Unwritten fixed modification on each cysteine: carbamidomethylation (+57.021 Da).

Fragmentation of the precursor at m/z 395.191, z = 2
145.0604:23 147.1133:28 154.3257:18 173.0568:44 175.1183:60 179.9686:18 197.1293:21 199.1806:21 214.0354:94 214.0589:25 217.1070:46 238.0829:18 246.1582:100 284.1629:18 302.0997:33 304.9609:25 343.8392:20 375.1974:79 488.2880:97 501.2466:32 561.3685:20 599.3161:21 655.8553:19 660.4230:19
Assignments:
145.0604: a2
173.0568: b2
175.1183: y1
246.1582: y2
302.0997: b3
375.1974: y3
488.2880: y4
599.3161: y5-H2O
Rank 1: DGELEAR
Certainty: confident, 98%
Modified residues: none
Molecular formula: C31H52N10O14
Calculated monoisotopic mass: 788.3664 Da
Intensity explained: 51%
From protein: DNA-directed RNA polymerase subunit beta' (rpoC, P9WGY7)
Location: 167-173
Observed mass: 788.367 Da

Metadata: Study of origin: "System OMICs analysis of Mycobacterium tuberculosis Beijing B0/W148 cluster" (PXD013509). organism=Mycobacterium tuberculosis. Cells grown statically in Middlebrook 7H9 with OADC, bead-beating lysis, SDS/DTT, 1D SDS-PAGE, in-gel trypsin digestion (fractionated or total load), C18 cleanup; nano-LC C18 with Q Exactive HF, data-dependent top-25 HCD. Sample details: material: cells; medium: Middlebrook 7H9 with OADC; extract: whole-cell lysate, in-gel trypsin digest. Digestion of the proteins employed trypsin.